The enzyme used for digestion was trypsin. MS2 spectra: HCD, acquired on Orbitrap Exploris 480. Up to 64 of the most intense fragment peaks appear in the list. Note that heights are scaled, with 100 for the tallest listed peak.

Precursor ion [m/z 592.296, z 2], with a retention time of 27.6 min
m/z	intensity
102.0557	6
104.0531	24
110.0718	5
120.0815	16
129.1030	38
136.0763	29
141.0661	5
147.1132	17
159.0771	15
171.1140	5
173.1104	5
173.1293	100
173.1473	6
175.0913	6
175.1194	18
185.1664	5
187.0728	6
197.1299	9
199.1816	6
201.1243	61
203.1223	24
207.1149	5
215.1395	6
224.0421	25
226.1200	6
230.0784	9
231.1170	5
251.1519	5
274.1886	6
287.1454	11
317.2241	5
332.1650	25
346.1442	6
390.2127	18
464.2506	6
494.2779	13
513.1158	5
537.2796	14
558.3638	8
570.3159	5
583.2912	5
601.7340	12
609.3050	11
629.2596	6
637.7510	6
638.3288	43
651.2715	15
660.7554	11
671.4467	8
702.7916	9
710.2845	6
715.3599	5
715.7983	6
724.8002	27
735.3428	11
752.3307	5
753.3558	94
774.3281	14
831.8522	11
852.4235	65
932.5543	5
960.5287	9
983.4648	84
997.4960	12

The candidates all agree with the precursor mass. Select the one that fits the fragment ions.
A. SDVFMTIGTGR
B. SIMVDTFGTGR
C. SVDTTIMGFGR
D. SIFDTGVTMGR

Option B, SIMVDTFGTGR.

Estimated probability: 99%
Peak labels: 173.1293 -> a2; 753.3558 -> y7; 983.4648 -> y9; 852.4235 -> y8; 201.1243 -> b2; 638.3288 -> y6; 332.1650 -> b3; 104.0531 -> immonium M; 203.1223 -> internal MV-CO; 390.2127 -> y4; 175.1194 -> y1; 120.0815 -> immonium F; 159.0771 -> internal GT; 537.2796 -> y5; 735.3428 -> y7-H2O; 346.1442 -> internal MVD; 141.0661 -> internal GT-H2O; 231.1170 -> internal MV; 583.2912 -> p-H2O²⁺